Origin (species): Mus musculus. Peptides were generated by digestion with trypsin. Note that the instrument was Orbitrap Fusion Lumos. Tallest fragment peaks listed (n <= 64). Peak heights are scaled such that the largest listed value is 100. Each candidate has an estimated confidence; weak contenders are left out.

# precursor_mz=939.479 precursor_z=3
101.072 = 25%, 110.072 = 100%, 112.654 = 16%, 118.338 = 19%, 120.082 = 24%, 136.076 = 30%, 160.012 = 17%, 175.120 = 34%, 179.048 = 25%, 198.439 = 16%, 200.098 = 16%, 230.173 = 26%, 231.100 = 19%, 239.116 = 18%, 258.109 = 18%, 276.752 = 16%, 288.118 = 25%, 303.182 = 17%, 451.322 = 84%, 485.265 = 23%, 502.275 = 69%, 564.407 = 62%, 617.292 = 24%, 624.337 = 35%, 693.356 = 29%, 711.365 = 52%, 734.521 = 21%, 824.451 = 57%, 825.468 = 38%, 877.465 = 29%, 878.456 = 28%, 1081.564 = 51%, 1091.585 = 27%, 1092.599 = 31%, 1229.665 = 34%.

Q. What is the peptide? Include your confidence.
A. [TMTpro]-FGDSLQEMVNYHTILFDQAQR (prob. 99%)

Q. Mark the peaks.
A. 101.072 is imm. Q, 110.072 is imm. H, 120.082 is imm. F, 136.076 is imm. Y, 175.120 is y1, 239.116 is int. HT, 258.109 is int. QE, 303.182 is y2, 502.275 is y4, 617.292 is y5, 624.337 is b3, 693.356 is b4-18, 711.365 is b4, 824.451 is b5, 877.465 is y7, 1081.564 is b7, 1091.585 is y9